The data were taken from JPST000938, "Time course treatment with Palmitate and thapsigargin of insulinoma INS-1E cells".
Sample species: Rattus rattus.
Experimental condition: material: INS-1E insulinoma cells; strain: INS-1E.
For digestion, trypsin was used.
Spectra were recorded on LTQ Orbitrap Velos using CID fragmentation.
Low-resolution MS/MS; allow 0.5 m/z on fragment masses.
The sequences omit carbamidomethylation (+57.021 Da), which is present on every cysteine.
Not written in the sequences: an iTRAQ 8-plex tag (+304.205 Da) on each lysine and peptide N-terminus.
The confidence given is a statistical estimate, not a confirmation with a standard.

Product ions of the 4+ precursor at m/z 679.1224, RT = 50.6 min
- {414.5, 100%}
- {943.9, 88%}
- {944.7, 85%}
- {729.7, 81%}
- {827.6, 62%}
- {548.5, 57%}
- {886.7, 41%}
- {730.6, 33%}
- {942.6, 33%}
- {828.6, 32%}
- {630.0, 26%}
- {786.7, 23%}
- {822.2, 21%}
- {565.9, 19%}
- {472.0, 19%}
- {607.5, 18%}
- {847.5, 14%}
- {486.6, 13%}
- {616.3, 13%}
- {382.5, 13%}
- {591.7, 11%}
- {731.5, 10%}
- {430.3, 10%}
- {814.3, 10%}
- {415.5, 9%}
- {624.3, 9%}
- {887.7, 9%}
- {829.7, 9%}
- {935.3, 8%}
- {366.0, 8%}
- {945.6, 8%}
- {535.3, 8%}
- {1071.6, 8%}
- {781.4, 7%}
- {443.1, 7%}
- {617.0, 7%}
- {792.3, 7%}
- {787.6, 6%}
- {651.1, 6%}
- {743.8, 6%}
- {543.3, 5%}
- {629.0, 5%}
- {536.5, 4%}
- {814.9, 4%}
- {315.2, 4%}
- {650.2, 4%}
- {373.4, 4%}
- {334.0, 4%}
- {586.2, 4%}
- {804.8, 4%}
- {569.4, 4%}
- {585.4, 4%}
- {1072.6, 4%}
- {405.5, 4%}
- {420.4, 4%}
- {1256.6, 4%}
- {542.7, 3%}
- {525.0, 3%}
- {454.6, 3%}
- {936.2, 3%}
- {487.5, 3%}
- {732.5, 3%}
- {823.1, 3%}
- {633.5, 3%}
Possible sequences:
* DDYKTLINAEDPPM[Oxidation]IVVR 0.99
Modifications: oxidation on M14 | Elemental formula: C106[13C]14H197N29[15N]2O37S | Monoisotopic mass: 2712.4618 Da | Error: -0.5 ppm | Cleavages seen: 12 of 17 | Protein match: IQ motif containing GTPase activating protein 1 (Iqgap1, A0A8I6AJK7) | Location: 972-989 | Observed mass: 2712.460 Da | Residues whose order the peaks leave open: Y3-K4, T5-I7, V16-R18
Labelled peaks:
- {414.5, 100%} y7++
- {943.9, 88%} b11++
- {944.7, 85%} unknown
- {729.7, 81%} b7++
- {827.6, 62%} y7+
- {548.5, 57%} unknown
- {886.7, 41%} b10++
- {730.6, 33%} unknown
- {942.6, 33%} y8+
- {828.6, 32%} y7+ M+1
- {630.0, 26%} unknown
- {786.7, 23%} b8++
- {822.2, 21%} b9++
- {565.9, 19%} b4++
- {472.0, 19%} y8++
- {607.5, 18%} unknown
- {847.5, 14%} unknown
- {486.6, 13%} y4+
- {616.3, 13%} b5++ or y5-NH3+
- {382.5, 13%} unknown
- {591.7, 11%} unknown
- {731.5, 10%} unknown
- {430.3, 10%} unknown
- {814.3, 10%} unknown
- {415.5, 9%} unknown
- {624.3, 9%} unknown
- {887.7, 9%} unknown
- {829.7, 9%} unknown
- {935.3, 8%} b11-H2O++
- {366.0, 8%} y6++
- {945.6, 8%} unknown
- {535.3, 8%} b2+
- {1071.6, 8%} y9+
- {781.4, 7%} unknown
- {443.1, 7%} unknown
- {617.0, 7%} unknown
- {792.3, 7%} unknown
- {787.6, 6%} unknown
- {651.1, 6%} unknown
- {743.8, 6%} unknown
- {543.3, 5%} unknown
- {629.0, 5%} y11++
- {536.5, 4%} unknown
- {814.9, 4%} unknown
- {315.2, 4%} unknown
- {650.2, 4%} unknown
- {373.4, 4%} y3+
- {334.0, 4%} unknown
- {586.2, 4%} unknown
- {804.8, 4%} unknown
- {569.4, 4%} unknown
- {585.4, 4%} unknown
- {1072.6, 4%} y9+ M+1
- {405.5, 4%} unknown
- {420.4, 4%} b1+
- {1256.6, 4%} y11+
- {542.7, 3%} unknown
- {525.0, 3%} unknown
- {454.6, 3%} unknown
- {936.2, 3%} unknown
- {487.5, 3%} y4+ M+1
- {732.5, 3%} unknown
- {823.1, 3%} unknown
- {633.5, 3%} y5+